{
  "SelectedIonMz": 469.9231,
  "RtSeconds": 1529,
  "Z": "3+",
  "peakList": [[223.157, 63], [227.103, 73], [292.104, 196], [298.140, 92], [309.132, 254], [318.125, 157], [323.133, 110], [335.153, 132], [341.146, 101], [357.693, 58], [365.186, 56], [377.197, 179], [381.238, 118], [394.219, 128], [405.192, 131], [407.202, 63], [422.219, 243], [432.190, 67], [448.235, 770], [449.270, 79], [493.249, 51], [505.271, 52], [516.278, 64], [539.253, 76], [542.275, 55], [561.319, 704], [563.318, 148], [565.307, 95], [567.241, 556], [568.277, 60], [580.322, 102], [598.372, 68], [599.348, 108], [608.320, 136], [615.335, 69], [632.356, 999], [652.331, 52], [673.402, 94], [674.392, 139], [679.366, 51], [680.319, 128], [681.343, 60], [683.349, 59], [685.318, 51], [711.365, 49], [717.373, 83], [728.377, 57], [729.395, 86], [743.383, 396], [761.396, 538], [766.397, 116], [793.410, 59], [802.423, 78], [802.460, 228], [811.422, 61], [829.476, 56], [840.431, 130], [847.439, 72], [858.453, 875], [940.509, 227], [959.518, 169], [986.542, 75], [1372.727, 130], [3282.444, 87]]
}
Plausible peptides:
1. GNHLKPEALLC[Carbamidomethyl]R (99%)
PTMs: carbamidomethylation on C11; Elemental formula: C60H102N20O17S; Theoretical neutral mass: 1406.7453 Da; Precursor error: +1.6 ppm; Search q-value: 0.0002; Measured neutral mass: 1406.747 Da; Stretches of unproven order: G1-H3, C11-R12
Matched peaks: 335.153 (y2+), 448.235 (y3+), 561.319 (y4+), 632.356 (y5+), 761.396 (y6+), 858.453 (y7+), 986.542 (y8+), 309.132 (b3+), 422.219 (b4+), 847.439 (b8+), 318.125 (y2-NH3+), 615.335 (y5-NH3+), 743.383 (y6-H2O+), 840.431 (y7-H2O+), 292.104 (b3-NH3+), 405.192 (b4-NH3+), 608.320 (b11-H2O++), 394.219 (a4+), 227.103 (internal-PE), 298.140 (internal-PEA)

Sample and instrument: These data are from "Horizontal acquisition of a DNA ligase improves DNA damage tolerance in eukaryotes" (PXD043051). This sample is of Adineta vaga origin. Recorded for this sample: material: whole animal soluble protein extract. Digestion protease: trypsin. Measurements were performed with timsTOF Pro as the instrument.